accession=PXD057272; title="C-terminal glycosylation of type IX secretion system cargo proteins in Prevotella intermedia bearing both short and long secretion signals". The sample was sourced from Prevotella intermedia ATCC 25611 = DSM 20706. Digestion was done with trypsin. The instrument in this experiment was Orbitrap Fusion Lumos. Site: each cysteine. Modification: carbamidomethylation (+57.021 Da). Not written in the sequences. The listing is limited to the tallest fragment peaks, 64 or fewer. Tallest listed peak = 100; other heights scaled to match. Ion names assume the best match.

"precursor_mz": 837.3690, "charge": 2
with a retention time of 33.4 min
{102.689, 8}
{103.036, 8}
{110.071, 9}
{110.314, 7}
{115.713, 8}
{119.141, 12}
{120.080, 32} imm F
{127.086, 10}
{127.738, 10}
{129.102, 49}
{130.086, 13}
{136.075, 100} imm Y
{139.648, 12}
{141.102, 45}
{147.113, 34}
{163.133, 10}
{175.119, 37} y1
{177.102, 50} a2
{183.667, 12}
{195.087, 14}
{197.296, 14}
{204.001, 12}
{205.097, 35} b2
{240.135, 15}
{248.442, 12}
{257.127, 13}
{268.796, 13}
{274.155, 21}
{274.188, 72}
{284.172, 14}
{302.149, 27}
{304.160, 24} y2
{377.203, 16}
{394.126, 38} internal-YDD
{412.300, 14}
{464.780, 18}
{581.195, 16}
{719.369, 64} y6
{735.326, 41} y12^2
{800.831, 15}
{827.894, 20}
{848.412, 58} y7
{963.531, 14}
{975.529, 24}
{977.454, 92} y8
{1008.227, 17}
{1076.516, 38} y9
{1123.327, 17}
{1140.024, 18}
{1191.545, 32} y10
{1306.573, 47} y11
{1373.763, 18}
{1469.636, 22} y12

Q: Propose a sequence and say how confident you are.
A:
#1 GFYDDVEEASKEER (confidence 0.99)

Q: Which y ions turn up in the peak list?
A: y1, y2, y6, y7, y8, y9, y10, y11 and y12.

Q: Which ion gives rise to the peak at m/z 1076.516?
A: The peak at m/z 1076.516 belongs to y9, i.e. the last 9 residues (VEEASKEER), charge 1+.

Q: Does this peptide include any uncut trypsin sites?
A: 1, namely after K11.

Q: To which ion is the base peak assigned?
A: That peak, m/z 136.075, is imm Y: the immonium ion of tyrosine.